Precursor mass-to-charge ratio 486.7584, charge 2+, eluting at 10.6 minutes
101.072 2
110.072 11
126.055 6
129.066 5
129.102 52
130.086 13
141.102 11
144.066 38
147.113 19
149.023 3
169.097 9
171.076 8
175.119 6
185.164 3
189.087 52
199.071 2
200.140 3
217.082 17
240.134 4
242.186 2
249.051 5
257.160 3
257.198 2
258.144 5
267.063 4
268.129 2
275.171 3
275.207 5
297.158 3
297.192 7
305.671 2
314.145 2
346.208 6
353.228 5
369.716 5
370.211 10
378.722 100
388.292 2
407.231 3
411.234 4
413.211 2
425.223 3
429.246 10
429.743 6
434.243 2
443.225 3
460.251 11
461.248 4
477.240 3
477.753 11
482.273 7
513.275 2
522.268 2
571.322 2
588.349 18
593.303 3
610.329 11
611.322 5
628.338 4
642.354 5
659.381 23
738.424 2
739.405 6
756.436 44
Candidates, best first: {"DTPAKNAQK": "99%"}
Molecular formula: C40H69N13O15
Theoretical neutral mass: 971.5036 Da
Mass error: -1.4 ppm
Bond coverage: 8 of 8
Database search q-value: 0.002
Protein match: Nucleophosmin (NPM1, P06748)
Residues: 198-206
Protein's organism: Homo sapiens
Precursor neutral mass: 971.502 Da
Fragment matches: 101.072 [imm. Q], 129.102 [y1-H2O], 130.086 [y1-NH3], 141.102 [internal PA-CO], 147.113 [y1], 169.097 [internal PA], 189.087 [a2], 199.071 [b2-H2O], 200.140 [internal AK], 217.082 [b2], 257.160 [y2-H2O], 258.144 [y2-NH3], 275.171 [y2], 297.192 [internal PAK], 314.145 [internal NAQ], 346.208 [y3], 370.211 [y7-NH3^2], 378.722 [y7^2], 411.234 [internal PAKN], 429.246 [y8^2], 443.225 [y4-NH3], 460.251 [y4], 477.753 [precursor-H2O^2], 482.273 [internal PAKNA], 571.322 [y5-NH3], 588.349 [y5], 610.329 [internal PAKNAQ], 642.354 [y6-NH3], 659.381 [y6], 739.405 [y7-NH3], 756.436 [y7]

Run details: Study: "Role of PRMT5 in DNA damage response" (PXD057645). The sample is from Homo sapiens. Digestion of the proteins employed trypsin. Acquired on Orbitrap Exploris 240 with HCD.